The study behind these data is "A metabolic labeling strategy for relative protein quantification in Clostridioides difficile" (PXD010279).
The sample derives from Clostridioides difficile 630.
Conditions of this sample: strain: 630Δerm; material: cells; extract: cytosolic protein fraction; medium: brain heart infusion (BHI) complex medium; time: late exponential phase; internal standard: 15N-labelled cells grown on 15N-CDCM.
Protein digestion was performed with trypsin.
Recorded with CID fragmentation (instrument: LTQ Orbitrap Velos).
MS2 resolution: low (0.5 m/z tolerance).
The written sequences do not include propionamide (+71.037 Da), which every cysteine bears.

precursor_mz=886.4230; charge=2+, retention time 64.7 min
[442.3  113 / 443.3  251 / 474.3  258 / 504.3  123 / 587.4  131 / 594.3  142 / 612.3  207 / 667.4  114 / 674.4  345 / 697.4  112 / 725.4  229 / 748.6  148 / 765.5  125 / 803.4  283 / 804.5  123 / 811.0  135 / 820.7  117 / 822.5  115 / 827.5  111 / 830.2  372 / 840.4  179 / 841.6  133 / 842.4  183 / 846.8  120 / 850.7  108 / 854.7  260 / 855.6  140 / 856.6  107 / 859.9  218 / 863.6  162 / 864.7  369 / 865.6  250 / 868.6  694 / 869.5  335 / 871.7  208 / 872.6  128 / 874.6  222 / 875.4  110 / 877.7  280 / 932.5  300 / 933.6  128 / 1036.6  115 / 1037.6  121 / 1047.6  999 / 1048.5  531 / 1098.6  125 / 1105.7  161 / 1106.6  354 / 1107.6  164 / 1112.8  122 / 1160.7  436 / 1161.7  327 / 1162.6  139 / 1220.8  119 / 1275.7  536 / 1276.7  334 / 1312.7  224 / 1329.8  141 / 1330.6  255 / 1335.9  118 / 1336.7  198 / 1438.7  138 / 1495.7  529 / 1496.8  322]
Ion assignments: 474.3 = y4, 587.4 = y5, 594.3 = b5-H2O, 612.3 = b5, 674.4 = y6, 697.4 = a6, 725.4 = b6, 748.6 = y13 2+, 803.4 = y7, 804.5 = y7 13C, 830.2 = y14 2+, 840.4 = b7, 877.7 = precursor-H2O 2+, 932.5 = y8, 933.6 = y8 13C, 1047.6 = y9, 1048.5 = y9 13C, 1098.6 = b9, 1160.7 = y10, 1161.7 = y10 13C, 1275.7 = y11, 1276.7 = y11 13C, 1438.7 = y12, 1495.7 = y13, 1496.8 = y13 13C
Peptide call: IYGYDIDEESIDIAR
Probability: 99%
Lower-ranked matches: none close
Elemental formula: C78H118N18O29 | Theoretical neutral mass: 1770.8312 Da | Precursor mass error: +0.1 ppm | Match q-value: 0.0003 | Protein: RNA methylase (CD630_17800, Q186Y7) | Position in protein: 257-271 | Organism: Clostridioides difficile | Neutral mass: 1770.831 Da | Residues whose order the peaks leave open: D12-R15